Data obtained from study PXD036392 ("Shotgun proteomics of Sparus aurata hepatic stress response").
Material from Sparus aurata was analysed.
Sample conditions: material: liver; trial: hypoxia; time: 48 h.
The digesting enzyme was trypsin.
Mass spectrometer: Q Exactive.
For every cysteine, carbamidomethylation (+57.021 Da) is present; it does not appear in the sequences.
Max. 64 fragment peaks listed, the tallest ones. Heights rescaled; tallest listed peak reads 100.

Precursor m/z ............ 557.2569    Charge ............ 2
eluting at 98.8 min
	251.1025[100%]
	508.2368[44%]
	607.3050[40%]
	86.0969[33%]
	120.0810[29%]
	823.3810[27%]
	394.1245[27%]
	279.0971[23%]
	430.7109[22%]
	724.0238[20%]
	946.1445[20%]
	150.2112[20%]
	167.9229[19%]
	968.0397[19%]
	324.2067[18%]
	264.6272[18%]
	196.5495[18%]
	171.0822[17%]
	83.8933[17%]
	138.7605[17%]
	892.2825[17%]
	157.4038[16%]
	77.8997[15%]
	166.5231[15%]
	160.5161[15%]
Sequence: DYDIVMAMR
Conf.: very strong
Chemical formula: C47H76N12O15S2 | Calculated mass: 1112.4995 Da | Error: -0.2 ppm | Share of listed intensity explained: 43% | Bond coverage: 4 of 8 | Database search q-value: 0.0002 | Protein match: Fatty acid synthase (FASN, A0A671VFH0)
Peak labels: 86.0969 [imm L/I]; 251.1025 [a2+]; 279.0971 [b2+]; 394.1245 [b3+]; 508.2368 [y4+]; 607.3050 [y5+]